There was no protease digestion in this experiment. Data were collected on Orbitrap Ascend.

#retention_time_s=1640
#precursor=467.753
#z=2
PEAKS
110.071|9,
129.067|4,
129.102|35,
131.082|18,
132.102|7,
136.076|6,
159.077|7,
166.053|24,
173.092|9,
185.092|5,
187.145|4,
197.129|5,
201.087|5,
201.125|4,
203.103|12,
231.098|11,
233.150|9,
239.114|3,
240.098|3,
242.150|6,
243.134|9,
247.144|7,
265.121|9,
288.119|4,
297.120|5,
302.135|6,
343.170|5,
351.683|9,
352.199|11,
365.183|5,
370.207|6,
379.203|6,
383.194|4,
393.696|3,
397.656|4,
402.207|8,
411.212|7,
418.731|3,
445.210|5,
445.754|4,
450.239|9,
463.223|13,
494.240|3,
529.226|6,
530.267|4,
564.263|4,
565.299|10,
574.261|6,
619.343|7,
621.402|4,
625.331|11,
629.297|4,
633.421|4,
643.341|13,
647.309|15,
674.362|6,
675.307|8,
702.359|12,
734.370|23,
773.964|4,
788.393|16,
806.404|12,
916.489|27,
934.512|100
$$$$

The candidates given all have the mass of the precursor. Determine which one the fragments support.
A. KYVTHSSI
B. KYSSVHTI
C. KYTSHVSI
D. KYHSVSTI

Choose B, KYSSVHTI. Match counts for b and y ions: 4 for A, 9 for B, 4 for C and 7 for D.

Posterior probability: 99%
Ions assigned:
110.07: imm(H)
132.10: y1
136.08: imm(Y)
233.15: y2
343.17: b6-17^2
351.68: b6^2
352.20: y3-18
370.21: y3
393.70: b7-17^2
402.21: b7^2
565.30: b5
625.33: y6-18
643.34: y6
674.36: a6
702.36: b6
788.39: y7-18
806.40: y7